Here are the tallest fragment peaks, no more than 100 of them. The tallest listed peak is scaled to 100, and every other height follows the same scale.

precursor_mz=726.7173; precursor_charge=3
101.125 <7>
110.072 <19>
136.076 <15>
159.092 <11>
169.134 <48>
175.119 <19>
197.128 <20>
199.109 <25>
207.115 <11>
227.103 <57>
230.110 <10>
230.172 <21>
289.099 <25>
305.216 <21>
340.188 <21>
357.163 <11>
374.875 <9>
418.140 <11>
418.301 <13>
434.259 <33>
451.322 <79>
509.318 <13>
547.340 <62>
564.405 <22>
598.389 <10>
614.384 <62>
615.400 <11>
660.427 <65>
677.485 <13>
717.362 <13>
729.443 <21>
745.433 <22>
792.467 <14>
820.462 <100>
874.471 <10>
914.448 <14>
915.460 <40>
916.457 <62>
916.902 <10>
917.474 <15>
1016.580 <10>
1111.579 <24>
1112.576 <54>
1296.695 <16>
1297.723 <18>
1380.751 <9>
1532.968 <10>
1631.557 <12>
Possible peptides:
  [+304.2071]-ELLC[+57.0215]PVC[+57.0215]QEMYK[+304.2071] (confidence 99%)
Modifications: a TMTpro tag on the N-terminus, carbamidomethylation on C4, carbamidomethylation on C7 and a TMTpro tag on K12 | Theoretical neutral mass: 2177.1180 Da | Backbone bonds with an ion: 9 of 11 | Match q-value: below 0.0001 | Species: Mus musculus | Residues whose order the peaks leave open: P5-V6, C7-Q8
Interpreted peaks:
136.076	Y immonium
305.216	cleaved tag
357.163	internal C[+57.0215]PV
418.140	internal C[+57.0215]QE
434.259	b1
451.322	y1
547.340	b2
614.384	y2
660.427	b3
745.433	y3
792.467	a4
820.462	b4
874.471	y4
1016.580	b6

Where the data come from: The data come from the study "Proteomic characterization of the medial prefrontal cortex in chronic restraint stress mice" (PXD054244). Source organism: Mus musculus. Sample conditions: material: medial prefrontal cortex. Proteolysis: trypsin. Instrument for these spectra: Orbitrap Fusion Lumos.